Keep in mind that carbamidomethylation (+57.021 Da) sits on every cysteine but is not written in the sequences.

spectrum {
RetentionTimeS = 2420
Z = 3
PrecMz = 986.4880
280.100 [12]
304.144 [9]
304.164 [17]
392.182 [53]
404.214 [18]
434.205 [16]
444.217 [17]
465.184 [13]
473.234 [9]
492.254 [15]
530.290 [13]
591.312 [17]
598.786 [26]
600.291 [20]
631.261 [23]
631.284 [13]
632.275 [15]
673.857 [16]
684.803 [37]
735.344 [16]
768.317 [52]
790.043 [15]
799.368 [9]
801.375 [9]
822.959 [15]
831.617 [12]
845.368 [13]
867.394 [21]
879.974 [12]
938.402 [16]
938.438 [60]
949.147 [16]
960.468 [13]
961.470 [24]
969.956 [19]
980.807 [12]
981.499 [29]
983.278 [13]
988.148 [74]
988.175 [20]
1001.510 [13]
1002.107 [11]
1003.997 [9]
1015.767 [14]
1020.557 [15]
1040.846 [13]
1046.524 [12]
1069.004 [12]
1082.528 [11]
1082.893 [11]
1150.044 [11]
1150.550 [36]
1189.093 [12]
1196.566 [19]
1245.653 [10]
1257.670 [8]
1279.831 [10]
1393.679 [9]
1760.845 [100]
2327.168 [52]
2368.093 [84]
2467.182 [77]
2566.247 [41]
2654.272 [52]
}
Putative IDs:
1. DYIVVATTRPETMLGDTGVAVHPDDER - strong, 90%
Chemical formula: C126H201N35O45S; Theoretical neutral mass: 2956.4237 Da; Mass error: +6.3 ppm; Matched intensity: 43%; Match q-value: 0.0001; From protein: Valine--tRNA ligase (valS, Q9A8N3); Position in protein: 230-256; Organism: Caulobacter vibrioides; Measured neutral mass: 2956.442 Da
Matched peaks: 304.164: y2; 392.182: b3; 434.205: y7^2; 473.234: b4-H2O; 631.261: y5; 673.857: b12^2; 768.317: y6; 867.394: y7; 938.438: y8; 969.956: y18^2; 980.807: p-NH3^3; 1001.510: b19-H2O^2; 1245.653: b11; 2327.168: b22; 2368.093: y22; 2467.182: y23; 2566.247: y24; 2654.272: b25

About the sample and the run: Sample organism: Caulobacter vibrioides NA1000. Recorded for this sample: strain: NA1000; medium: PYE. Peptides were produced with trypsin as the protease. Acquired on timsTOF Pro.